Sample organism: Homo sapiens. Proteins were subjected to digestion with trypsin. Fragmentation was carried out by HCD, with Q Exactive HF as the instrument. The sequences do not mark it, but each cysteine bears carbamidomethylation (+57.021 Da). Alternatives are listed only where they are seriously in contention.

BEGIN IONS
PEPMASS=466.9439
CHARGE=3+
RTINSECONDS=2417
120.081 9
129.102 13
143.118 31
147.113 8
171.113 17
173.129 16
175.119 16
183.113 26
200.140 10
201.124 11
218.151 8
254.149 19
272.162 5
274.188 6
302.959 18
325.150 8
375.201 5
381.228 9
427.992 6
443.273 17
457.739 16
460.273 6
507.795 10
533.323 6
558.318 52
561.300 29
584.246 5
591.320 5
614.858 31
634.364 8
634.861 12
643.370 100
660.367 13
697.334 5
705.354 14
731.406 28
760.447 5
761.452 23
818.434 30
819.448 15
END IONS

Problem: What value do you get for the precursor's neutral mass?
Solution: From (m/z − 1.00728) × 3 we get 1397.810 Da.

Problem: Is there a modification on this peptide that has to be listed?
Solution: No modification to report.

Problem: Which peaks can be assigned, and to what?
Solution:
y1 +R: 175.119
y7++: 443.273
y8++ +E: 507.795
y9++ +T: 558.318
y10++ +L: 614.858
y11++ +G: 643.370
b2 +LG: 171.113
y11-H2O++: 634.364
y11-NH3++: 634.861
a2: 143.118
internal-GLT-H2O: 254.149
internal-GLT: 272.162

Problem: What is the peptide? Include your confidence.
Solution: LGLTEIRKQANR 99%

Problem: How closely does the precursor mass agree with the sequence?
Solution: The theoretical m/z is 466.9440, which gives an error of -0.3 ppm.

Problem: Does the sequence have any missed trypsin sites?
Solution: Count: 2. Location: after R7 and K8.